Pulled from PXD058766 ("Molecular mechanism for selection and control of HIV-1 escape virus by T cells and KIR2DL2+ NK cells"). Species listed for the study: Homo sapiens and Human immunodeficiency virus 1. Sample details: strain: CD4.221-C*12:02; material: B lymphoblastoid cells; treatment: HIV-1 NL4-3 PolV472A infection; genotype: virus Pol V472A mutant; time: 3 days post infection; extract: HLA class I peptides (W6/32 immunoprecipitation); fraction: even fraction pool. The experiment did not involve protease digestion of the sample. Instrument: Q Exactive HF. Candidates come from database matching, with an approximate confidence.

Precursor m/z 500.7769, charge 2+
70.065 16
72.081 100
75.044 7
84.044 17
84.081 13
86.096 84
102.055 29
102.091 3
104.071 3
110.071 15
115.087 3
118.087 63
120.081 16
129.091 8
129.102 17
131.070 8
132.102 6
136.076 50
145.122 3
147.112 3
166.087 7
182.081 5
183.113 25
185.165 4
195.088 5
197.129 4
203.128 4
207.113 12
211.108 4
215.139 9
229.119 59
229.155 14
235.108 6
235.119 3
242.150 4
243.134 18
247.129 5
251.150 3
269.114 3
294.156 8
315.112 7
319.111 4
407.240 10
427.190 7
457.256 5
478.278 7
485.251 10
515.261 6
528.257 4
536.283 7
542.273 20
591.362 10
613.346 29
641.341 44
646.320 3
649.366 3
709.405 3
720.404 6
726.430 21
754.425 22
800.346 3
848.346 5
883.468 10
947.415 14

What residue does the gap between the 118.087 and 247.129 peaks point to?
The spacing of 129.042 matches glutamate (E), whose residue mass is 129.043.

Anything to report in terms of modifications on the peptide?
No, none.

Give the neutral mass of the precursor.
The value is 999.539 Da, the product of (m/z − 1.00728) and 2.

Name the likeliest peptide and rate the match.
YAIHGVLEV, secure

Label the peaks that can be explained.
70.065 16 ?
72.081 100 Imm-V
75.044 7 ?
84.044 17 Imm-E-H2O
84.081 13 ?
86.096 84 Imm-L/I
102.055 29 Imm-E
102.091 3 ?
104.071 3 ?
110.071 15 Imm-H
115.087 3 ?
118.087 63 y1
120.081 16 ?
129.091 8 ?
129.102 17 ?
131.070 8 ?
132.102 6 ?
136.076 50 Imm-Y
145.122 3 ?
147.112 3 ?
166.087 7 ?
182.081 5 ?
183.113 25 ?
185.165 4 ?
195.088 5 HG internal
197.129 4 ?
203.128 4 ?
207.113 12 a2
211.108 4 ?
215.139 9 LE-CO internal
229.119 59 y2-H2O
229.155 14 ?
235.108 6 b2
235.119 3 ?
242.150 4 ?
243.134 18 LE internal
247.129 5 y2
251.150 3 IH internal
269.114 3 ?
294.156 8 HGV internal
315.112 7 ?
319.111 4 ?
407.240 10 IHGV internal
427.190 7 ?
457.256 5 a4
478.278 7 ?
485.251 10 b4
515.261 6 ?
528.257 4 ?
536.283 7 ?
542.273 20 b5
591.362 10 ?
613.346 29 a6
641.341 44 b6
646.320 3 ?
649.366 3 ?
709.405 3 ?
720.404 6 ?
726.430 21 a7
754.425 22 b7
800.346 3 ?
848.346 5 ?
883.468 10 b8
947.415 14 ?